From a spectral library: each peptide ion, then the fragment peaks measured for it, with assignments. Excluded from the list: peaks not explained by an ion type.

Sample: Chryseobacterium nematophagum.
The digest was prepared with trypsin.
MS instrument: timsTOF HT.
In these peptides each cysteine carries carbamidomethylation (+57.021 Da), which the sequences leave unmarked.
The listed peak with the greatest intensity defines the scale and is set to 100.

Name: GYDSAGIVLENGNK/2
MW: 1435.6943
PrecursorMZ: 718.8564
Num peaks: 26
336.119 6 b3
423.148 6 b4
432.221 17 y4
466.190 6 a5
476.174 5 b5-18
494.189 9 b5
533.201 8 b6-18
551.207 7 b6
561.257 28 y5
636.300 21 a7
646.285 11 b7-18
657.320 7 y6-17
664.288 13 b7
674.343 43 y6
681.825 4 y13-17^2
745.350 4 b8-18
755.412 6 y7-18
756.387 9 y7-17
773.417 100 y7
876.448 8 b9
886.496 27 y8
943.525 85 y9
1014.557 27 y10
1101.596 22 y11
1198.596 6 y12-18
1216.615 6 y12
Confidence: 99%